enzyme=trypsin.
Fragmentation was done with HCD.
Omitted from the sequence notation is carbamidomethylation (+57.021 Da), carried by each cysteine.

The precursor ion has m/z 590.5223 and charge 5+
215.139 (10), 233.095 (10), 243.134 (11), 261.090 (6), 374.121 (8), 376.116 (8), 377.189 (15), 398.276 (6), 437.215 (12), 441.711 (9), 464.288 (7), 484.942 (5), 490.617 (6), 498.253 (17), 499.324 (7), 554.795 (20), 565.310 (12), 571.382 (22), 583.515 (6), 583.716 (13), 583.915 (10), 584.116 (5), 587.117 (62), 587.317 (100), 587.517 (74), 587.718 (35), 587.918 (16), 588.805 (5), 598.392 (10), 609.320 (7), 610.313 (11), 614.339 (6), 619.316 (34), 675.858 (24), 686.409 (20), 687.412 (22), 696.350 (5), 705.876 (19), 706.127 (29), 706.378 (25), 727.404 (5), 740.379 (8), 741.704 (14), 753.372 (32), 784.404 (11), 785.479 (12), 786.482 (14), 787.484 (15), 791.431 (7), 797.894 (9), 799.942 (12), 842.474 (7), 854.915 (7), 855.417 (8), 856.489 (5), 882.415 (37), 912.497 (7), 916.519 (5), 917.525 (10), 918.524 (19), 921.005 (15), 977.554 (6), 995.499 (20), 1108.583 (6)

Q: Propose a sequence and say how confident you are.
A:
  KGVITVKDGKTLNDELEIIEGMKFDR (prob. 0.99)

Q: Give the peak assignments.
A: 587.317 (precursor-NH3^5+ isotope) | 587.517 (precursor-NH3^5+ 2nd isotope) | 587.117 (precursor-NH3^5+) | 882.415 (y7) | 587.718 (precursor-NH3^5+ 3rd isotope) | 619.316 (y10^2+) | 753.372 (y6) | 675.858 (y11^2+) | 995.499 (y8) | 554.795 (y9^2+) | 498.253 (y8^2+) | 377.189 (y6^2+) | 921.005 (b17^2+) | 741.704 (y19^3+) | 437.215 (y3) | 565.310 (y4) | 799.942 (b15^2+) | 243.134 (EL internal) | 610.313 (y10-H2O^2+) | 784.404 (y20^3+) | 215.139 (IT internal) | 598.392 (b6) | 797.894 (y13^2+) | 441.711 (y7^2+) | 855.417 (y14^2+ isotope) | 740.379 (y12^2+) | 912.497 (b17-NH3^2+) | 791.431 (b15-NH3^2+) | 854.915 (y14^2+) | 499.324 (b5) | 398.276 (b4) | 1108.583 (y9) | 490.617 (b14^3+) | 614.339 (b17^3+) | 977.554 (b18^2+) | 696.350 (y5) | 856.489 (b16^2+)

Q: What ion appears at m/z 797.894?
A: It is y13^2+ at m/z 797.894: the last 13 residues (DELEIIEGMKFDR), charge 2+.

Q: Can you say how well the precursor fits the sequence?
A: Theoretical m/z 590.5210; mass error +2.1 ppm.

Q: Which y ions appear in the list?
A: y3, y4, y5, y6, y7, y8, y9, y10, y11, y12, y13, y14, y19 and y20.

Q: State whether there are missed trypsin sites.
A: It contains 4, located after K1, K7, K10 and K23.